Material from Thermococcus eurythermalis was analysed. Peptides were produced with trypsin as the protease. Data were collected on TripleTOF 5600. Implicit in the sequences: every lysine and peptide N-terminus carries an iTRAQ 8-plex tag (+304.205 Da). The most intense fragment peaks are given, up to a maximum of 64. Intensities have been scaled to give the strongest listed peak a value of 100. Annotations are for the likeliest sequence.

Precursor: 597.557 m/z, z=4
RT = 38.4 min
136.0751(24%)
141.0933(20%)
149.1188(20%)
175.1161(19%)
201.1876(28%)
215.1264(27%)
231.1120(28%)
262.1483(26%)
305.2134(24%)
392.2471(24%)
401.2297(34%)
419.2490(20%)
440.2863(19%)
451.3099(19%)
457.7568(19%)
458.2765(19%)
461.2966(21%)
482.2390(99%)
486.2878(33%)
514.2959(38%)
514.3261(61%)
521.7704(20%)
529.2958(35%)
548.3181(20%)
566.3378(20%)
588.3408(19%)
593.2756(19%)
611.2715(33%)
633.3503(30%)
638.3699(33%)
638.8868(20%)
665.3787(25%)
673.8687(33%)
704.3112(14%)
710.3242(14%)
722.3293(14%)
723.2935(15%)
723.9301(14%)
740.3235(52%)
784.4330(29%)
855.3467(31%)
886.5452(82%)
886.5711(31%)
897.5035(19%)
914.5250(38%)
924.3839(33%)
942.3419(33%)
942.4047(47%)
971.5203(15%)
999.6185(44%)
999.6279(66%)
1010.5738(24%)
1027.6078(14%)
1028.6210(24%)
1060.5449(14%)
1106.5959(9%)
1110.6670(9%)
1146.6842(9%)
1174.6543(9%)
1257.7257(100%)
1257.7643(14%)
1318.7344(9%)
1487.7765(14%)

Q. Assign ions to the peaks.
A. 136.0751: imm. Y; 175.1161: y1; 262.1483: y2; 305.2134: whole tag; 401.2297: b4(2+); 457.7568: b5(2+); 482.2390: y4; 514.3261: b6(2+); 593.2756: y5-H2O; 611.2715: y5; 638.3699: b8(2+); 665.3787: b9-NH3(2+); 673.8687: b9(2+); 722.3293: y6-H2O; 723.2935: y6-NH3; 740.3235: y6; 784.4330: b4-NH3; 855.3467: y7; 897.5035: b5-NH3; 914.5250: b5; 924.3839: y8-H2O; 942.4047: y8; 999.6185: a6; 1010.5738: b6-NH3; 1027.6078: b6; 1146.6842: a7; 1174.6543: b7; 1257.7257: b8-H2O

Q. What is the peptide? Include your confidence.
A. ERPNLIFTAVSDEEGYSR
Estimated probability: 99%
Lower-ranked matches: none